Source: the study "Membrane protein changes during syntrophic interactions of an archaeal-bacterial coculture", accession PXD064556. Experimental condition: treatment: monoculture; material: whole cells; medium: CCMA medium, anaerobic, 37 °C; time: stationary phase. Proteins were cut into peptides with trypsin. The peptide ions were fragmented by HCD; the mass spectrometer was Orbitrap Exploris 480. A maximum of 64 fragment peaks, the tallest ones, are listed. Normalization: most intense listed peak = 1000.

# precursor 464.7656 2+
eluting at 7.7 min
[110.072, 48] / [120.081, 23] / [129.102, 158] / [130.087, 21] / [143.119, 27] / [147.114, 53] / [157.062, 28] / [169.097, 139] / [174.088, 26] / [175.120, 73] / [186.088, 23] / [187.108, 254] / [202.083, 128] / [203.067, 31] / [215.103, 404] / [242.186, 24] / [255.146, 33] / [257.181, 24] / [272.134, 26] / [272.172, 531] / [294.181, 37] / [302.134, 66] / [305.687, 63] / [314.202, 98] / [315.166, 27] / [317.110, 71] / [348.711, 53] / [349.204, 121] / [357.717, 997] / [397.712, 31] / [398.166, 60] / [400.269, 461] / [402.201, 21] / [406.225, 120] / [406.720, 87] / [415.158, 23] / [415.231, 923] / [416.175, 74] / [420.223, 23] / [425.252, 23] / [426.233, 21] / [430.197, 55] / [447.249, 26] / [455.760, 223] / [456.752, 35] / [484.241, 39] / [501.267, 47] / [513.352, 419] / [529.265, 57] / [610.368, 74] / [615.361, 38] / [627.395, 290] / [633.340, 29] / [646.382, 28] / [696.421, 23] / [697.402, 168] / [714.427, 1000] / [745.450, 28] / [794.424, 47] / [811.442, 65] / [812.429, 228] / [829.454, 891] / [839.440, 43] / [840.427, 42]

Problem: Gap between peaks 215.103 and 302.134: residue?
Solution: The observed gap, 87.031, agrees with the residue mass of serine (S), 87.032.

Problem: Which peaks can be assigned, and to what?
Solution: 175.120 = y1 +R | 272.172 = y2 +P | 400.269 = y3 +K | 513.352 = y4 +L | 257.181 = y4²⁺ | 627.395 = y5 +N | 314.202 = y5²⁺ | 714.427 = y6 +S | 357.717 = y6²⁺ | 829.454 = y7 +D | 415.231 = y7²⁺ | 215.103 = b2 +VD | 302.134 = b3 +S | 416.175 = b4 +N | 529.265 = b5 +L | 255.146 = y2-NH3 | 610.368 = y5-NH3 | 305.687 = y5-NH3²⁺ | 696.421 = y6-H2O | 697.402 = y6-NH3 | 348.711 = y6-H2O²⁺ | 349.204 = y6-NH3²⁺ | 811.442 = y7-H2O | 812.429 = y7-NH3 | 406.225 = y7-H2O²⁺ | 406.720 = y7-NH3²⁺ | 398.166 = b4-H2O | 187.108 = a2 | 501.267 = a5 | 455.760 = precursor-H2O²⁺ | 174.088 = int. SN-CO | 202.083 = int. SN | 203.067 = int. DS | 242.186 = int. LK | 315.166 = int. SNL | 317.110 = int. DSN | 430.197 = int. DSNL

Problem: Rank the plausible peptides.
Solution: VDSNLKPR, probability 0.99

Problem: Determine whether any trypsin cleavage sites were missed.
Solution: Zero missed sites.

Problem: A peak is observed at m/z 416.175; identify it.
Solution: m/z 416.175 is b4: the first 4 residues (VDSN), charge 1+.